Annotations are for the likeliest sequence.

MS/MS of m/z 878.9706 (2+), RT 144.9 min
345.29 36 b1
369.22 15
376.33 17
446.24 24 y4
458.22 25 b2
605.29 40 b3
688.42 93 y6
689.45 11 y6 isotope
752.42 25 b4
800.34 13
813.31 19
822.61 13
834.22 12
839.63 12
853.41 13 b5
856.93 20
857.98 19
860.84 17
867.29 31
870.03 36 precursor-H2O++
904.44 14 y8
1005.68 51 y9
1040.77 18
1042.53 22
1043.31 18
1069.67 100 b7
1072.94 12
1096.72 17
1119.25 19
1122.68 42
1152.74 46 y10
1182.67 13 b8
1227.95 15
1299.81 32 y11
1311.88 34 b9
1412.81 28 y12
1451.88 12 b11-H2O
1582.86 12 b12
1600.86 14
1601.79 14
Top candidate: [TMT6plex]-N[Deamidated]LFFTTDLESAIR
Est. probability: 99%
Other candidates: none close
Modifications: a TMT 6/10/11-plex tag on the N-terminus and deamidation on N1 | Elemental formula: C77[13C]4H126N17[15N]O25 | Precursor error: +1.2 ppm | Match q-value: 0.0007 | Source protein: UDP-glucose 6-dehydrogenase (PAPYR_8989, A0ABQ8U9G9) | Position in protein: 72-84 | Residues whose order the peaks leave open: T6-D7, S10-I12

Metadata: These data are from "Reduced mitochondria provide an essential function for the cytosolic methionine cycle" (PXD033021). Species of origin: Paratrimastix pyriformis. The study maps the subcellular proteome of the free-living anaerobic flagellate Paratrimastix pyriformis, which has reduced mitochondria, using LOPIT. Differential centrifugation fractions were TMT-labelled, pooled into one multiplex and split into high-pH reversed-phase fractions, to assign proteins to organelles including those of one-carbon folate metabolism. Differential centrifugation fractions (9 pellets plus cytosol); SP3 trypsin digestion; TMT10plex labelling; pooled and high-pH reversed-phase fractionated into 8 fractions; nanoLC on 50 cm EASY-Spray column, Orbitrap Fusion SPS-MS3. Sample details: material: cells; tmt channels: differential centrifugation subcellular fractions (LOPIT). The proteins underwent trypsin digestion. Mass spectrometer: Orbitrap Fusion. Fragmentation method: CID. Expect fragment mass errors of up to 0.5 m/z.